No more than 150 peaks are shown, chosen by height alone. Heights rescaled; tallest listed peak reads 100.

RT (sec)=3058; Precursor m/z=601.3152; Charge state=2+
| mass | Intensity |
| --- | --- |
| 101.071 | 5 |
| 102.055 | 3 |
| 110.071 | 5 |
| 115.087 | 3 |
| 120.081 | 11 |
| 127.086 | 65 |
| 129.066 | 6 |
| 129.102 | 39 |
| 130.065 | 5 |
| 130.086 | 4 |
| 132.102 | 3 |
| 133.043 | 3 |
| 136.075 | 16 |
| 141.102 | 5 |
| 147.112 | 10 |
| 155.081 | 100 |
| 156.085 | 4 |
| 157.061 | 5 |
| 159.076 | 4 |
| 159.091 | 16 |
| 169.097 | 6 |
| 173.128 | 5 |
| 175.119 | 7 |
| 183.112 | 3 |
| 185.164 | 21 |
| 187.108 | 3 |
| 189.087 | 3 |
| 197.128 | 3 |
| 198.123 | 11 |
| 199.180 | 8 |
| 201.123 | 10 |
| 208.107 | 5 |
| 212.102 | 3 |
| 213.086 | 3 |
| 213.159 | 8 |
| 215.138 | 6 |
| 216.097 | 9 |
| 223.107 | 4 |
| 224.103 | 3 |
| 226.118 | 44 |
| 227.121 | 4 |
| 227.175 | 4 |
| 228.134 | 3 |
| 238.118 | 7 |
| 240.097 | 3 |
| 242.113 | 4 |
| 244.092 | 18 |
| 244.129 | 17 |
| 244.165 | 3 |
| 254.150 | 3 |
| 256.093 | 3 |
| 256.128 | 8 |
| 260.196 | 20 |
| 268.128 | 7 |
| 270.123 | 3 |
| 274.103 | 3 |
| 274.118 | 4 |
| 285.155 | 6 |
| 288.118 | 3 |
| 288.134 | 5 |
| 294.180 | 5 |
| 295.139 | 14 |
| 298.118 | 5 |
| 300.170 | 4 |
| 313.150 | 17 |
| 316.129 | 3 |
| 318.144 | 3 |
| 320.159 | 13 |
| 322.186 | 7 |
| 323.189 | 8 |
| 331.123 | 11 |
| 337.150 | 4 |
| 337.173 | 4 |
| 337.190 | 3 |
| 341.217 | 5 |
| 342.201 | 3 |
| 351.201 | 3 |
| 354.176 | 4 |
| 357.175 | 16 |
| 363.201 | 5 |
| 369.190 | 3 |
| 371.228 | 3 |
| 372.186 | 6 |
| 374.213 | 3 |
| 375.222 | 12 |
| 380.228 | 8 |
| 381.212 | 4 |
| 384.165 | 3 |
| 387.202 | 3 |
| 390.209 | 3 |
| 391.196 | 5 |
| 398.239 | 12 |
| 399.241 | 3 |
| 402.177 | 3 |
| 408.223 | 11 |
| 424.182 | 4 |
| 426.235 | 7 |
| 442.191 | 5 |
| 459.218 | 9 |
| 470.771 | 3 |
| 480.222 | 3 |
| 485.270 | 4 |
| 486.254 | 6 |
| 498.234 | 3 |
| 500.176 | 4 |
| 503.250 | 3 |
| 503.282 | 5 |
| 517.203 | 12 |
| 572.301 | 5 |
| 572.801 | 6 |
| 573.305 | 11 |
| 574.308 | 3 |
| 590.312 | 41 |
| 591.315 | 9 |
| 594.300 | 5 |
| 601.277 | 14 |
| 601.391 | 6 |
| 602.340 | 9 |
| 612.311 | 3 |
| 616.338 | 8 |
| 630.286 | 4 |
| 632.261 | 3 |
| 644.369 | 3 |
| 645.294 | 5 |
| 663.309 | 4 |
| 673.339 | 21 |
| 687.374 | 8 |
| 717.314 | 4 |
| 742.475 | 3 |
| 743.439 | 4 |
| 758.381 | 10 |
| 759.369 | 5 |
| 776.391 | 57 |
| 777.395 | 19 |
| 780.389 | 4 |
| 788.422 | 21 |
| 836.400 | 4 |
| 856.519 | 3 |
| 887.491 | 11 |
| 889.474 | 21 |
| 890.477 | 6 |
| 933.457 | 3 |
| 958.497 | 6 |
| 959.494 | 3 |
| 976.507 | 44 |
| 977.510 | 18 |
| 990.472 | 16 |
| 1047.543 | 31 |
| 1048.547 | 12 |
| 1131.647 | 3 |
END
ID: GPASLWSQDKI
Conf.: firm
Modifications: none; Calculated mass: 1200.6139 Da; Mass error: +1.6 ppm; Matched intensity: 60%; Backbone bonds with an ion: 10 of 10; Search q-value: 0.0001; From protein: ATP synthase F0 subunit 8 (ATP8, A0A5J6CZK7); Residues: 61-71; Neutral mass: 1200.616 Da; Stretches of unproven order: none
Peak labels:
  101.071 imm. Q
  127.086 a2
  132.102 y1
  141.102 PA-CO internal
  155.081 b2
  156.085 b2 13C
  159.076 AS internal
  159.091 imm. W
  169.097 PA internal
  173.128 SL-CO internal
  183.112 SL-H2O internal
  198.123 a3
  201.123 SL internal
  208.107 b3-H2O
  216.097 SQ internal
  226.118 b3
  227.121 b3 13C
  238.118 PAS-H2O internal
  244.092 QD internal
  244.129 DK internal
  256.128 PAS internal
  260.196 y2
  274.118 WS internal
  285.155 a4
  295.139 b4-H2O
  300.170 LW internal
  313.150 b4
  331.123 SQD internal
  369.190 SLW-H2O internal
  372.186 QDK internal
  375.222 y3
  384.165 WSQ-H2O internal
  387.202 SLW internal
  398.239 a5
  399.241 a5 13C
  402.177 WSQ internal
  408.223 b5-H2O
  426.235 b5
  459.218 SQDK internal
  485.270 y4-H2O
  486.254 y4-NH3
  503.282 y4
  517.203 WSQD internal
  572.301 y5-H2O
  572.801 y10²⁺
  590.312 y5
  591.315 y5 13C
  594.300 b6-H2O
  612.311 b6
  758.381 y6-H2O
  759.369 y6-NH3
  776.391 y6
  777.395 y6 13C
  889.474 y7
  890.477 y7 13C
  958.497 y8-H2O
  959.494 y8-H2O 13C
  976.507 y8
  977.510 y8 13C
  1047.543 y9
  1048.547 y9 13C

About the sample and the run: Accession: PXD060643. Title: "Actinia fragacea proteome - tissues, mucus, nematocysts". Sample from Actinia fragacea. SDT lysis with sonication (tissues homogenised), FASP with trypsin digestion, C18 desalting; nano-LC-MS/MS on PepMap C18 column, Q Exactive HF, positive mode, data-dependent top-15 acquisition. Experimental condition: material: nematocysts; extract: SDT buffer protein extract, trypsin digest. The digesting enzyme was trypsin. Acquisition was done on Q Exactive HF.